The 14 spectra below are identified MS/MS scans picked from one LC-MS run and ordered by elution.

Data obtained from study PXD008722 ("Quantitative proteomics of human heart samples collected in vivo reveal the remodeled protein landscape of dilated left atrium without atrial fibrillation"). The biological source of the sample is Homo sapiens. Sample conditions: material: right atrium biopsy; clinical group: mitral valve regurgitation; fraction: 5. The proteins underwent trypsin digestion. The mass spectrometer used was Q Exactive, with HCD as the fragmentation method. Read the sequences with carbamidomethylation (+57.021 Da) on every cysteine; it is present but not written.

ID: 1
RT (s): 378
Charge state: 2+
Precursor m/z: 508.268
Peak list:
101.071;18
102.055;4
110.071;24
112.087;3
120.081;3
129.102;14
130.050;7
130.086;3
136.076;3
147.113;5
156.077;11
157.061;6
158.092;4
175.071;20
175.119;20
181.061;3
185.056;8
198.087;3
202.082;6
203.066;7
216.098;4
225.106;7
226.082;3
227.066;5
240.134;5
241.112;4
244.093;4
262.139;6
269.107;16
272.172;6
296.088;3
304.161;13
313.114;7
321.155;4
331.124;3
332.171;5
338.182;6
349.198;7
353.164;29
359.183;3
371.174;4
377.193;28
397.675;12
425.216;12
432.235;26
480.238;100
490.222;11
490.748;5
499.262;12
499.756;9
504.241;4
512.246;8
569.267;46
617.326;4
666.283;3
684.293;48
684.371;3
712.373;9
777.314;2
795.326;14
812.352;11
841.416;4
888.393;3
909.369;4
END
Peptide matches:
  QNRLAEER | 0.90
Modifications: none
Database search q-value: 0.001
Protein: Troponin T, cardiac muscle (TNNT2, P45379)
Precursor neutral mass: 1014.521 Da
Labelled peaks: 101.071 = a1, 102.055 = imm E, 112.087 = imm R-NH3, 158.092 = y1-NH3, 175.119 = y1, 226.082 = b2-NH3, 304.161 = y2, 499.262 = precursor-H2O 2+, 499.756 = precursor-NH3 2+, 504.241 = y4, 617.326 = y5, 712.373 = b6, 841.416 = b7

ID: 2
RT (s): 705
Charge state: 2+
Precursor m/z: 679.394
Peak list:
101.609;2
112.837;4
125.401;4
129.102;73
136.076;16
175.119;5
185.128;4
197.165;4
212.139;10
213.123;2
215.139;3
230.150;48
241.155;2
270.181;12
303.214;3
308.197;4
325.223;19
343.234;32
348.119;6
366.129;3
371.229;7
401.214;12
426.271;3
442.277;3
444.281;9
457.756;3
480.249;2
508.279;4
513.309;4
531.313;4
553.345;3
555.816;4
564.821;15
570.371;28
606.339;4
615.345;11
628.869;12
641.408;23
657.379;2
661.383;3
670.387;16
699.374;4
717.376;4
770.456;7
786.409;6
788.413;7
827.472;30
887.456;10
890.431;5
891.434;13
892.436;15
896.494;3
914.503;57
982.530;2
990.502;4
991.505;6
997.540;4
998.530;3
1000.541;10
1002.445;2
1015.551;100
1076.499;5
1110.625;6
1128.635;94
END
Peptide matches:
  TKLTSGEAPGIRK | 0.99
Modifications: none
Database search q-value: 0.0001
Protein: Titin (TTN, Q8WZ42)
Precursor neutral mass: 1356.773 Da
Labelled peaks: 129.102 = y1-H2O, 212.139 = b2-H2O, 213.123 = b2-NH3, 215.139 = int(LT), 230.150 = b2, 303.214 = y2, 325.223 = b3-H2O, 343.234 = b3, 426.271 = b4-H2O, 444.281 = b4, 457.756 = y9 2+, 508.279 = y10 2+, 531.313 = b5, 553.345 = y5-NH3, 555.816 = y11-H2O 2+, 564.821 = y11 2+, 570.371 = y5, 606.339 = b12 2+, 628.869 = y12 2+, 641.408 = y6, 670.387 = precursor-H2O 2+, 717.376 = b7, 770.456 = y7, 788.413 = b8, 827.472 = y8, 896.494 = y9-H2O, 914.503 = y9, 997.540 = y10-H2O, 998.530 = y10-NH3, 1015.551 = y10, 1110.625 = y11-H2O, 1128.635 = y11

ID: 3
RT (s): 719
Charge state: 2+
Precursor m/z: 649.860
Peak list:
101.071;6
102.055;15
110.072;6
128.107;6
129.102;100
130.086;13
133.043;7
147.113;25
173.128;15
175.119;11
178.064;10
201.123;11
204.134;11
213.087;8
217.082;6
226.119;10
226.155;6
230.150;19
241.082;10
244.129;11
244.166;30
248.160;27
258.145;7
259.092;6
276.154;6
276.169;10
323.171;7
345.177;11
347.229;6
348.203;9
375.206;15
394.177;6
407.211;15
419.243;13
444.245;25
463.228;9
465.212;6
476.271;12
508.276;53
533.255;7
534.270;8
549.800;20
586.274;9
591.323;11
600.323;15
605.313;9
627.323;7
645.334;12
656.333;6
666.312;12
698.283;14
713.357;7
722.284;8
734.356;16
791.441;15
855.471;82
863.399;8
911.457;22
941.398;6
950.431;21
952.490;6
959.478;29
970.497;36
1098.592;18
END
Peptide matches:
  VTKDPIHPYTK | 0.99
Modifications: none
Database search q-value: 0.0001
Protein: Titin (TTN, Q8WZ42)
Precursor neutral mass: 1297.705 Da
Labelled peaks: 110.072 = imm H, 129.102 = y1-H2O, 130.086 = y1-NH3, 147.113 = y1, 173.128 = a2, 201.123 = b2, 213.087 = int(DP), 230.150 = y2-H2O, 244.129 = int(KD), 248.160 = y2, 323.171 = y5 2+, 345.177 = int(TKD), 348.203 = int(PIH), 444.245 = b4, 463.228 = int(DPIH), 508.276 = y4, 549.800 = y9 2+, 591.323 = y10-H2O 2+, 600.323 = y10 2+, 627.323 = y5-H2O, 645.334 = y5, 791.441 = b7, 855.471 = y7, 952.490 = y8-H2O, 970.497 = y8, 1098.592 = y9

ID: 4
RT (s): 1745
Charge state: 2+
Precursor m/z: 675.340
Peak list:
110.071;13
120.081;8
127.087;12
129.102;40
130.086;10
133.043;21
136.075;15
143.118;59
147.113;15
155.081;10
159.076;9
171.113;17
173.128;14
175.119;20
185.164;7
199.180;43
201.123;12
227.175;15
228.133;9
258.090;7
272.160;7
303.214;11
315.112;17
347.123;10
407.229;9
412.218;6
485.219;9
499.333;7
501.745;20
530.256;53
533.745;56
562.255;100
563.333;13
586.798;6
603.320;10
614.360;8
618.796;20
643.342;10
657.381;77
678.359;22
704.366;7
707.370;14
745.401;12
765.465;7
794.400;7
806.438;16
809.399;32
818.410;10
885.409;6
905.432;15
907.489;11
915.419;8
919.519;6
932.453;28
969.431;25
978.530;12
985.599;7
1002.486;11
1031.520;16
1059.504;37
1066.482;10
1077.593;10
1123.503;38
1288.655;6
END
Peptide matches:
  LLGPCMDIM[+15.9949]KR | 0.99
Modifications: oxidation on M9
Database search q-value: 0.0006
Protein: cAMP-dependent protein kinase type II-alpha regulatory subunit (PRKAR2A, P13861)
Precursor neutral mass: 1348.665 Da
Labelled peaks: 133.043 = imm C(cam), 175.119 = y1, 199.180 = a2, 227.175 = b2, 303.214 = y2, 315.112 = int(GPC), 485.219 = y7 2+, 499.333 = y4-CH4SO, 501.745 = y8-CH4SO 2+, 530.256 = y9-CH4SO 2+, 533.745 = y8 2+, 562.255 = y9 2+, 563.333 = y4, 586.798 = y10-CH4SO 2+, 614.360 = y5-CH4SO, 618.796 = y10 2+, 643.342 = precursor-CH4SO 2+, 678.359 = y5, 745.401 = y6-CH4SO, 809.399 = y6, 905.432 = y7-CH4SO, 969.431 = y7, 1002.486 = y8-CH4SO, 1059.504 = y9-CH4SO, 1066.482 = y8, 1123.503 = y9

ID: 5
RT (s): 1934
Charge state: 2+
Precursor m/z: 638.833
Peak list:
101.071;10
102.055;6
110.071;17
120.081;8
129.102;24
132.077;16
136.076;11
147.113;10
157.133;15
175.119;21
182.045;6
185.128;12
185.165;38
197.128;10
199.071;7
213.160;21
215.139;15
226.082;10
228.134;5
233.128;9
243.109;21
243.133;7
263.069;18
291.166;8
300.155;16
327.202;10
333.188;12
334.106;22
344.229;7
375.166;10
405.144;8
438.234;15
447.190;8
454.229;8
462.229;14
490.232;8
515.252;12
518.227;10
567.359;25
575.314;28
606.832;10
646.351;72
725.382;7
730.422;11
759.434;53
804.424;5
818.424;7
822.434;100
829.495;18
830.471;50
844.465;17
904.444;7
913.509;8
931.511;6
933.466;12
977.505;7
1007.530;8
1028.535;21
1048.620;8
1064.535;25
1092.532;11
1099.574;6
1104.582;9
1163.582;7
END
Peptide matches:
  LADM[+15.9949]ALALESAR | 0.99
Modifications: oxidation on M4
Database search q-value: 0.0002
Protein: Short-chain specific acyl-CoA dehydrogenase, mitochondrial (ACADS, P16219)
Precursor neutral mass: 1275.651 Da
Labelled peaks: 102.055 = imm E, 157.133 = a2, 175.119 = y1, 185.128 = b2, 300.155 = b3, 333.188 = y3, 334.106 = int(ADM[+15.9949]), 405.144 = int(ADM[+15.9949]A), 447.190 = b4, 454.229 = b5-CH4SO, 462.229 = y4, 490.232 = a5, 518.227 = b5, 575.314 = y5, 606.832 = precursor-CH4SO 2+, 646.351 = y6, 759.434 = y7, 830.471 = y8, 913.509 = y9-CH4SO, 977.505 = y9, 1028.535 = y10-CH4SO, 1092.532 = y10, 1099.574 = y11-CH4SO
Probably co-isolated: IVNQPSSLFGSK/2 at m/z 638.85, with 147.113 = y1, 213.160 = b2, 291.166 = y3, 327.202 = b3, 438.234 = y4, 725.382 = y7, 822.434 = y8, 1064.535 = y10

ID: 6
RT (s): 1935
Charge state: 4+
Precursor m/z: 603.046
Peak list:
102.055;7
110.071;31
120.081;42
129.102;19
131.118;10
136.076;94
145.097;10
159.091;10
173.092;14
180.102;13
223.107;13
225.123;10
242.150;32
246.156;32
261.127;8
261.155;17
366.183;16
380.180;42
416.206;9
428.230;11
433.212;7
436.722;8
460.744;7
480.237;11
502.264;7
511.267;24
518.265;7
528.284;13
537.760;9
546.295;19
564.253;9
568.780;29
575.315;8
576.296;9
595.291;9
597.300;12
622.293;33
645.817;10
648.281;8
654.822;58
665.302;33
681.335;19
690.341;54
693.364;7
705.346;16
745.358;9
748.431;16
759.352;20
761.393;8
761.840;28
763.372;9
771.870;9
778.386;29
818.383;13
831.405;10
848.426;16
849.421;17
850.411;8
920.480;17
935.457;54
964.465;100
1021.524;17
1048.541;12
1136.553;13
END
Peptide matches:
  LM[+15.9949]ATLFSSYATADTGDSGKSKGGK | 0.99
Modifications: oxidation on M2
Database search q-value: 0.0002
Protein: Myosin-6 (MYH6, P13533)
Precursor neutral mass: 2408.155 Da
Labelled peaks: 120.081 = imm F, 129.102 = y1-H2O, 136.076 = imm Y, 145.097 = int(AT-CO), 173.092 = int(AT), 261.127 = b2, 261.155 = y3, 433.212 = b4, 460.744 = y10 2+, 502.264 = y11-H2O 2+, 511.267 = y11 2+, 528.284 = b5-H2O, 546.295 = b5, 568.780 = y12 2+, 595.291 = y13-H2O 2+, 645.817 = y14-H2O 2+, 654.822 = y14 2+, 681.335 = y15-H2O 2+, 690.341 = y15 2+, 693.364 = b6, 748.431 = y8, 771.870 = y16 2+, 849.421 = b8-H2O, 920.480 = y10, 1021.524 = y11, 1136.553 = y12

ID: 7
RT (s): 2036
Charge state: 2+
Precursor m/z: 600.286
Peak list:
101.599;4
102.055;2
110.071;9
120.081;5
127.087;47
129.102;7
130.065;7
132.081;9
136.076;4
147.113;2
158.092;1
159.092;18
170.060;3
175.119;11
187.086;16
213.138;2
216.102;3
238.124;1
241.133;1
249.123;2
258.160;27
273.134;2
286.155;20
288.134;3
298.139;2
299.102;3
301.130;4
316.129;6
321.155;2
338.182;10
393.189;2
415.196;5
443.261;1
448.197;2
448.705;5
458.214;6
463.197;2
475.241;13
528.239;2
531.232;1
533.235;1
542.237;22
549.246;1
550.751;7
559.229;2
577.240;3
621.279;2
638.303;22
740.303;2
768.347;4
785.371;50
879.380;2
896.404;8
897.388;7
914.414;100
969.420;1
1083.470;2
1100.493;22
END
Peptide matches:
  VWEFYHYR | 0.99
Modifications: none
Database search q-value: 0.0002
Protein: NAD-dependent protein deacylase sirtuin-5, mitochondrial (SIRT5, Q9NXA8)
Precursor neutral mass: 1198.557 Da
Labelled peaks: 102.055 = imm E, 110.071 = imm H, 120.081 = imm F, 136.076 = imm Y, 158.092 = y1-NH3, 159.092 = imm W, 175.119 = y1, 258.160 = a2, 273.134 = int(YH-CO), 286.155 = b2, 288.134 = int(WE-CO), 301.130 = int(YH), 316.129 = int(WE), 321.155 = y2-NH3, 338.182 = y2, 393.189 = y5 2+, 415.196 = b3, 448.197 = int(FYH), 448.705 = y6-H2O 2+, 458.214 = y3-NH3, 463.197 = int(WEF), 475.241 = y3, 542.237 = y7-NH3 2+, 550.751 = y7 2+, 577.240 = int(EFYH), 621.279 = y4-NH3, 638.303 = y4, 768.347 = y5-NH3, 785.371 = y5, 896.404 = y6-H2O, 897.388 = y6-NH3, 914.414 = y6, 1083.470 = y7-NH3, 1100.493 = y7

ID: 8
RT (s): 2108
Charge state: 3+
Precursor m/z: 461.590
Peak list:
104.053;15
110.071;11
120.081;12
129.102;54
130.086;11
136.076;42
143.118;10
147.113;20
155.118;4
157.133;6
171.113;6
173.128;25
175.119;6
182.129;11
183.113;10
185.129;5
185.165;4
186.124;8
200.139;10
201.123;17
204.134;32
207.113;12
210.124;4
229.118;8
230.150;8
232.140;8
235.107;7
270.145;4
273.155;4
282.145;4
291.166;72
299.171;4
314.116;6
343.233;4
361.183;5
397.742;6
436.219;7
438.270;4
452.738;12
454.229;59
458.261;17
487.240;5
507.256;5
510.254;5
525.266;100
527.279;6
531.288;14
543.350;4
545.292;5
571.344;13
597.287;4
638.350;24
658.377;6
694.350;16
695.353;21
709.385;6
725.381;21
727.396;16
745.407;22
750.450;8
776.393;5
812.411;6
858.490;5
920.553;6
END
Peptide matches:
  TKLDLSSLAYSGK | 0.99
Modifications: none
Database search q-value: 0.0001
Protein: Frataxin, mitochondrial (FXN, Q16595)
Precursor neutral mass: 1381.748 Da
Labelled peaks: 129.102 = y1-H2O, 130.086 = y1-NH3, 136.076 = imm Y, 147.113 = y1, 157.133 = int(LA-CO), 173.128 = int(LS-CO), 183.113 = int(LS-H2O), 185.129 = int(LA), 186.124 = y2-H2O, 201.123 = int(LS), 204.134 = y2, 207.113 = int(AY-CO), 229.118 = int(LD), 230.150 = b2, 235.107 = int(AY), 273.155 = y3-H2O, 291.166 = y3, 343.233 = b3, 436.219 = y4-H2O, 454.229 = y4, 458.261 = b4, 507.256 = y5-H2O, 525.266 = y5, 543.350 = a5, 571.344 = b5, 638.350 = y6, 658.377 = b6, 725.381 = y7, 727.396 = b7-H2O, 745.407 = b7, 812.411 = y8, 858.490 = b8

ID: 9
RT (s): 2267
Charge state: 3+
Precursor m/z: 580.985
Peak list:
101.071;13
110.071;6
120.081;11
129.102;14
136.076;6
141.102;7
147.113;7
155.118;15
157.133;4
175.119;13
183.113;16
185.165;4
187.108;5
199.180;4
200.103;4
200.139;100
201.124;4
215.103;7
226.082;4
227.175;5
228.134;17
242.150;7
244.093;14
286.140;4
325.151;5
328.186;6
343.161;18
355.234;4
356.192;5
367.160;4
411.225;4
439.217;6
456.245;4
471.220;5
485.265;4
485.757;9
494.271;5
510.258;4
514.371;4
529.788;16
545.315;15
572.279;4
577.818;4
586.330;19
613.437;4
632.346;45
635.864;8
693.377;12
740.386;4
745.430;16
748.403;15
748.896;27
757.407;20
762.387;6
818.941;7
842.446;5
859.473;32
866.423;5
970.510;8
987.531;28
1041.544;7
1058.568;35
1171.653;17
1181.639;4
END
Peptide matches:
  NIQDVLAQNLSGGQKR | 0.99
Modifications: none
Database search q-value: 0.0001
Protein: ABC-type organic anion transporter ABCA8 (ABCA8, O94911)
Precursor neutral mass: 1739.933 Da
Labelled peaks: 101.071 = imm Q, 175.119 = y1, 183.113 = int(LS-H2O), 187.108 = int(DV-CO), 200.103 = int(AQ), 200.139 = a2, 201.124 = int(LS), 215.103 = int(DV), 228.134 = b2, 242.150 = int(IQ), 244.093 = int(QD), 328.186 = int(DVL), 343.161 = int(QDV), 356.192 = b3, 456.245 = int(IQDV), 471.220 = b4, 485.265 = y9-H2O 2+, 485.757 = y9-NH3 2+, 494.271 = y9 2+, 529.788 = y10 2+, 545.315 = y5, 577.818 = y11-NH3 2+, 586.330 = y11 2+, 632.346 = y6, 635.864 = y12 2+, 693.377 = y13 2+, 745.430 = y7, 748.403 = y14-H2O 2+, 748.896 = y14-NH3 2+, 757.407 = y14 2+, 842.446 = y8-NH3, 859.473 = y8, 970.510 = y9-NH3, 987.531 = y9, 1041.544 = y10-NH3, 1058.568 = y10, 1171.653 = y11

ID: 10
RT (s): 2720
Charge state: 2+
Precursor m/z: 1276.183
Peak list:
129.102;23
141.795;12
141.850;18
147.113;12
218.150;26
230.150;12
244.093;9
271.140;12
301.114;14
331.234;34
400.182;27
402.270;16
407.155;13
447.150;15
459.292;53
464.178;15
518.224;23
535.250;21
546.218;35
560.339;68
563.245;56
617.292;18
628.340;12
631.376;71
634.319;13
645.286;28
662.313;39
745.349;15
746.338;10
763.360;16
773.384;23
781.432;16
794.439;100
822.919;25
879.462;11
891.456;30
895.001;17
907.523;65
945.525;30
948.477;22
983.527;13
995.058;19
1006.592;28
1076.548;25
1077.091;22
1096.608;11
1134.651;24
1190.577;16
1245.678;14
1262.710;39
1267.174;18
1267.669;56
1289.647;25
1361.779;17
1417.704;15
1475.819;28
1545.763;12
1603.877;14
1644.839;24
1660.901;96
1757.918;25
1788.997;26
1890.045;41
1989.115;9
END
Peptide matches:
  VGNEYVTKGQNVQQVIYATGALAK | 0.99
Modifications: none
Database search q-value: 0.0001
Protein: Myosin-7 (MYH7, P12883)
Precursor neutral mass: 2550.351 Da
Labelled peaks: 129.102 = a2, 147.113 = y1, 218.150 = y2, 230.150 = int(TK), 244.093 = int(NE), 271.140 = b3, 301.114 = int(GNE), 331.234 = y3, 400.182 = b4, 402.270 = y4, 407.155 = int(NEY), 459.292 = y5, 464.178 = int(GNEY), 535.250 = a5, 546.218 = b5-NH3, 560.339 = y6, 563.245 = b5, 631.376 = y7, 634.319 = a6, 645.286 = b6-NH3, 662.313 = b6, 745.349 = b7-H2O, 746.338 = b7-NH3, 763.360 = b7, 773.384 = b14 2+, 794.439 = y8, 822.919 = b15 2+, 879.462 = b16 2+, 891.456 = b8, 895.001 = y17 2+, 907.523 = y9, 945.525 = y18 2+, 948.477 = b9, 995.058 = y19 2+, 1006.592 = y10, 1134.651 = y11, 1190.577 = b11, 1245.678 = y12-NH3, 1262.710 = y12, 1267.174 = precursor-H2O 2+, 1267.669 = precursor-NH3 2+, 1289.647 = b12, 1361.779 = y13, 1417.704 = b13, 1475.819 = y14, 1545.763 = b14, 1603.877 = y15, 1644.839 = b15, 1660.901 = y16, 1757.918 = b16, 1788.997 = y17, 1890.045 = y18, 1989.115 = y19

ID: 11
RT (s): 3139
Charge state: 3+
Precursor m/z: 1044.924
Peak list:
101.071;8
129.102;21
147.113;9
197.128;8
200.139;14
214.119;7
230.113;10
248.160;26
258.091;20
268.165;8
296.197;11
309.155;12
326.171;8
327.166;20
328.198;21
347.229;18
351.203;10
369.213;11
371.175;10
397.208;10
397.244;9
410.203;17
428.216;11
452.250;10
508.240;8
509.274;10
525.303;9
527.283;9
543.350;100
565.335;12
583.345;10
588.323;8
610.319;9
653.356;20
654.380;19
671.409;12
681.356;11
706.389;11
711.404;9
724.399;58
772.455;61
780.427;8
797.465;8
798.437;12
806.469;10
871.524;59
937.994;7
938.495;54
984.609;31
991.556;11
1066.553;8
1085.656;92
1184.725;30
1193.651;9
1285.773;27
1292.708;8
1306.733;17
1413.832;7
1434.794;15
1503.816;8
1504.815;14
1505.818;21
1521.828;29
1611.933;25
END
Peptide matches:
  AKQPDLAPGLTTIGASPTQTVTLVTQPVVTK | 0.99
Modifications: none
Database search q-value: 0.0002
Protein: Dystrophin (DMD, P11532)
Precursor neutral mass: 3131.750 Da
Labelled peaks: 101.071 = imm Q, 129.102 = y1-H2O, 147.113 = y1, 197.128 = int(PV), 200.139 = b2, 230.113 = int(TQ), 248.160 = y2, 268.165 = int(PGL), 296.197 = int(PVV), 309.155 = int(PTQ-H2O), 326.171 = int(PDL), 327.166 = int(PTQ), 328.198 = b3, 347.229 = y3, 369.213 = int(PGLT), 397.208 = int(PDLA), 397.244 = int(PVVT), 428.216 = int(PTQT), 527.283 = int(PTQTV), 543.350 = y5, 583.345 = int(PGLTTI), 588.323 = b12-H2O 2+, 653.356 = b6, 654.380 = y6-NH3, 671.409 = y6, 706.389 = b7-H2O, 724.399 = b7, 772.455 = y7, 797.465 = y15-H2O 2+, 806.469 = y15 2+, 871.524 = y8, 984.609 = y9, 991.556 = b10, 1085.656 = y10, 1184.725 = y11, 1193.651 = b12, 1285.773 = y12, 1306.733 = b13, 1413.832 = y13, 1434.794 = b15, 1503.816 = b16-H2O, 1504.815 = b16-H2O 13C, 1505.818 = b16-H2O 13C2, 1521.828 = b16, 1611.933 = y15

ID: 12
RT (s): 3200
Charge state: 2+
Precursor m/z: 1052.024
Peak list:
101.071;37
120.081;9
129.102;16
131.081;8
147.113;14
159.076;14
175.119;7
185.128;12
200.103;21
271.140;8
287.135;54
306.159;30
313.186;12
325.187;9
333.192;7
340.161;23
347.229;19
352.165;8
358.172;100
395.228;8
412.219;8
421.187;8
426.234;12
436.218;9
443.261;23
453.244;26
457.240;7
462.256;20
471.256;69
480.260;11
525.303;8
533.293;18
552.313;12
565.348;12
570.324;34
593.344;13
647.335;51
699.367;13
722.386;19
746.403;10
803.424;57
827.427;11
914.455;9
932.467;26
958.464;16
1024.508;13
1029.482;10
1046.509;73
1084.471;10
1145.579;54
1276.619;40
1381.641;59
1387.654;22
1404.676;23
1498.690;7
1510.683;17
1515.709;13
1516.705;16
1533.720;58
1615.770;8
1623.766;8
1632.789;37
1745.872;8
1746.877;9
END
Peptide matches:
  SAQALVEQMVNEGVNADSIK | 0.99
Modifications: none
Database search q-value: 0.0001
Protein: Dystrophin (DMD, P11532)
Precursor neutral mass: 2102.033 Da
Labelled peaks: 101.071 = imm Q, 129.102 = y1-H2O, 131.081 = a2, 147.113 = y1, 159.076 = b2, 185.128 = int(AL), 200.103 = int(AQ), 271.140 = int(AQA), 287.135 = b3, 313.186 = int(QAL), 340.161 = b4-H2O, 347.229 = y3, 358.172 = b4, 443.261 = a5, 453.244 = b5-H2O, 462.256 = y4, 471.256 = b5, 533.293 = y5, 552.313 = b6-H2O, 570.324 = b6, 647.335 = y6, 699.367 = b7, 746.403 = y7, 803.424 = y8, 827.427 = b8, 914.455 = y9-H2O, 932.467 = y9, 958.464 = b9, 1029.482 = y10-NH3, 1046.509 = y10, 1145.579 = y11, 1276.619 = y12, 1387.654 = y13-NH3, 1404.676 = y13, 1515.709 = y14-H2O, 1516.705 = y14-NH3, 1533.720 = y14, 1615.770 = y15-NH3, 1623.766 = b16-H2O, 1632.789 = y15, 1745.872 = y16, 1746.877 = y16 13C

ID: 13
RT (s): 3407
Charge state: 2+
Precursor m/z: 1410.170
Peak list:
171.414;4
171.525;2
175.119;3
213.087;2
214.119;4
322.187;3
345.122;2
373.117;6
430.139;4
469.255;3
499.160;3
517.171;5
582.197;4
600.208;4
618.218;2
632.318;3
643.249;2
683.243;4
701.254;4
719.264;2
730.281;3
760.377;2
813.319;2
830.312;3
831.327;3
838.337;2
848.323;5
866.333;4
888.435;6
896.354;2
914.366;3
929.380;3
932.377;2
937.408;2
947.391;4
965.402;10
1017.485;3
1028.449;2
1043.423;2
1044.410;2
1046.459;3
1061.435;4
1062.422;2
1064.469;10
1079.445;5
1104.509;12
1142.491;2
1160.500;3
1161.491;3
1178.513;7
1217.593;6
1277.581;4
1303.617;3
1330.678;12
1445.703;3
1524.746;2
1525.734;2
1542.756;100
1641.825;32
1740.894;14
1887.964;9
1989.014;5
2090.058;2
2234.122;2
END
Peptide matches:
  VNPDCGSTTFVVPDLLSEQQYFFR | 0.99
Modifications: only the fixed ones
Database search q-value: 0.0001
Protein: Titin (TTN, Q8WZ42)
Precursor neutral mass: 2818.325 Da
Labelled peaks: 175.119 = y1, 213.087 = int(PD), 214.119 = b2, 322.187 = y2, 373.117 = int(PDC), 430.139 = int(PDCG), 469.255 = y3, 517.171 = int(PDCGS), 618.218 = int(PDCGST), 632.318 = y4, 643.249 = b6, 730.281 = b7, 760.377 = y5, 813.319 = b8-H2O, 831.327 = b8, 888.435 = y6, 914.366 = b9-H2O, 932.377 = b9, 1017.485 = y7, 1061.435 = b10-H2O, 1062.422 = b10-NH3, 1079.445 = b10, 1104.509 = y8, 1160.500 = b11-H2O, 1161.491 = b11-NH3, 1178.513 = b11, 1217.593 = y9, 1277.581 = b12, 1303.617 = y22 2+, 1330.678 = y10, 1445.703 = y11, 1524.746 = y12-H2O, 1525.734 = y12-NH3, 1542.756 = y12, 1641.825 = y13, 1740.894 = y14, 1887.964 = y15, 1989.014 = y16, 2090.058 = y17, 2234.122 = y19

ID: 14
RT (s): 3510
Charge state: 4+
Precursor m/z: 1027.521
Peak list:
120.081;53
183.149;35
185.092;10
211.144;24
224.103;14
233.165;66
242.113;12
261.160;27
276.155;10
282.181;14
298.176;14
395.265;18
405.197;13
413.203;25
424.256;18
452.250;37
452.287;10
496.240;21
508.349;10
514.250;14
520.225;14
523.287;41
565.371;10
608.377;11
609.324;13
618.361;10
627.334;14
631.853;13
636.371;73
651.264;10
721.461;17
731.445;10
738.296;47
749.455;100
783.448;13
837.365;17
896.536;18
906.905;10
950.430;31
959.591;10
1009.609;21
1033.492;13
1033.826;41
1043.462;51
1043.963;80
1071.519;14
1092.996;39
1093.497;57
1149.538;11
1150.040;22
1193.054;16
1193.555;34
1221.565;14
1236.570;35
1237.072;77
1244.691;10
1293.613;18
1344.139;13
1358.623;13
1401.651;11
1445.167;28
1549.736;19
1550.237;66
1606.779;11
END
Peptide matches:
  FLPSGPIALLPLSDTLSSLVWSTSHEHAAELVSMDEEK | 0.99
Modifications: none
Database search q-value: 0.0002
Protein: Ubiquinone biosynthesis monooxygenase COQ6, mitochondrial (COQ6, Q9Y2Z9)
Precursor neutral mass: 4106.055 Da
Labelled peaks: 120.081 = imm F, 224.103 = int(PSG-H2O), 233.165 = a2, 242.113 = int(PSG), 261.160 = b2, 276.155 = y2, 282.181 = int(PIA), 298.176 = int(LPS), 395.265 = int(PIAL), 405.197 = y3, 413.203 = int(PLSD), 452.250 = int(PSGPI), 508.349 = int(PIALL), 514.250 = int(PLSDT), 520.225 = y4, 523.287 = int(PSGPIA), 627.334 = int(PLSDTL), 651.264 = y5, 738.296 = y6, 837.365 = y7, 906.905 = y16 2+, 950.430 = y17 2+, 1009.609 = b10, 1033.492 = y28 3+, 1033.826 = y28 3+ 13C, 1043.462 = y18 2+, 1043.963 = y18 2+ 13C, 1092.996 = y19 2+, 1093.497 = y19 2+ 13C, 1149.538 = y20 2+, 1150.040 = y20 2+ 13C, 1193.054 = y21 2+, 1193.555 = y21 2+ 13C, 1221.565 = y11, 1236.570 = y22 2+, 1237.072 = y22 2+ 13C, 1358.623 = y12, 1549.736 = y28 2+, 1550.237 = y28 2+ 13C